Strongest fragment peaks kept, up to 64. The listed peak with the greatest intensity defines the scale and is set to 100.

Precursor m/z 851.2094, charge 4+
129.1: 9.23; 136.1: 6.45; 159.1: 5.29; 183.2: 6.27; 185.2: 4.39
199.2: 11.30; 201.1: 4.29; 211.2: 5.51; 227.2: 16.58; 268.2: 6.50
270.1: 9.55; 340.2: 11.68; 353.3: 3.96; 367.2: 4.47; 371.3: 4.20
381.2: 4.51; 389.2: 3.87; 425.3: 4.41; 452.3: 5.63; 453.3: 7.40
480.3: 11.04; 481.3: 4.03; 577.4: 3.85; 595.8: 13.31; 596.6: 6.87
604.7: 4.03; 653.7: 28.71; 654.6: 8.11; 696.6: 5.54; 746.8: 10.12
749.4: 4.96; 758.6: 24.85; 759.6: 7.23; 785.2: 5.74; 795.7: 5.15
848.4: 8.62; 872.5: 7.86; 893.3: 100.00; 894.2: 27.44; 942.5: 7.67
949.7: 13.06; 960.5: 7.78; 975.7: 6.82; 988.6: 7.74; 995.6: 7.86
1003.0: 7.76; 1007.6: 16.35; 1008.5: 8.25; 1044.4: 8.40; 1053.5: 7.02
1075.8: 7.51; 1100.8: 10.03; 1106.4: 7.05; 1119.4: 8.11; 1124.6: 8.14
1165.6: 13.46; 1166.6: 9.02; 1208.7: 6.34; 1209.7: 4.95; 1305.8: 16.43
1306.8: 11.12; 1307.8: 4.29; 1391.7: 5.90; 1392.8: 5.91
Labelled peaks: 1208.7 is y11, 1305.8 is y12 +P, 653.7 is y12^2, 758.6 is y14^2 +PL, 893.3 is y17^2 +PGD, 595.8 is y17^3, 949.7 is y18^2 +L, 1119.4 is y21^2 +PEL, 746.8 is y21^3, 975.7 is y28^3, 268.2 is b3 +GIP, 381.2 is b4 +L, 1165.6 is b12, 1391.7 is b14 +PE, 129.1 is y1-18, 353.3 is a4, 1166.6 is b12 iso1, 1209.7 is y11 iso1, 1306.8 is y12 iso1, 1392.8 is b14 iso1
Call: GIPLPTGDTSPEPELLPGDPLPPPKEVINGNIK (highly likely, 90%)
Modifications: none
Chemical formula: C154H249N37O49
Calculated monoisotopic mass: 3400.8130 Da
Precursor error: -1.3 ppm
Share of listed intensity explained: 47%
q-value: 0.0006
From protein: Eukaryotic translation initiation factor 3 subunit G (Eif3g, Q9Z1D1)
Protein positions: 33-65
Organism: Mus musculus
Residues the ladder does not order: G1-P3, T6-E12, P13-E14, P17-D19, P20-L21, P23-K33

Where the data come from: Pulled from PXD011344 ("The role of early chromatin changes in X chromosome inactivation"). The sample originates from Mus musculus. Sample conditions: strain: TX1072 female embryonic stem cell line or derived clone; material: embryonic stem cell nuclear extract; extract: anti-FLAG immunoprecipitation, on-bead digest. Digestion of the proteins employed trypsin. How were the spectra acquired? On Orbitrap Fusion, using HCD. MS2 resolution: low (0.5 m/z tolerance).